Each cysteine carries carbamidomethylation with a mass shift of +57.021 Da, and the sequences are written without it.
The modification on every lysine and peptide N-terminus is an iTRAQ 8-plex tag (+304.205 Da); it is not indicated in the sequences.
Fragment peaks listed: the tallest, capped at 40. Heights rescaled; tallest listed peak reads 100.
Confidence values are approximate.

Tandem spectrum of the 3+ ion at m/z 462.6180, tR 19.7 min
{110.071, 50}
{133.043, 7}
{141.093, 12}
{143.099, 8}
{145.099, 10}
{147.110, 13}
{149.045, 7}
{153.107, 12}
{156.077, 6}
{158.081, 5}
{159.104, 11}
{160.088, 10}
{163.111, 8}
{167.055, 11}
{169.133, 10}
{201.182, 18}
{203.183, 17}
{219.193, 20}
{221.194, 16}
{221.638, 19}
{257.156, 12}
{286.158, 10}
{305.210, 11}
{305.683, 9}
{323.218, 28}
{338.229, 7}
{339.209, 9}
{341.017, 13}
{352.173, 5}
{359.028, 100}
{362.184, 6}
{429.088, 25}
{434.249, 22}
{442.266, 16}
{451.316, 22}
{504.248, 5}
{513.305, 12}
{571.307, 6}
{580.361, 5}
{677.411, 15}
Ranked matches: {"HAPVPEK": "98%"}
Formula: C49[13C]14H104N16[15N]2O16; Explained intensity: 30%; Stretches of unproven order: none
Annotated peaks:
110.07  immonium H
221.64  b1++
257.16  b2++
305.21  cleaved tag
305.68  b3++
339.21  y3++
442.27  b1
451.32  y1
513.31  b2
580.36  y2
677.41  y3

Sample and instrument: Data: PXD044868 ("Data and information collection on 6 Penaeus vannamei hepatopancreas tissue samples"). Taxonomy: Penaeus vannamei. Sample conditions: material: hepatopancreas; treatment: white spot syndrome virus infection; time: 12 h post infection. Enzyme used for proteolysis: trypsin. What were the spectra measured on? Q Exactive HF.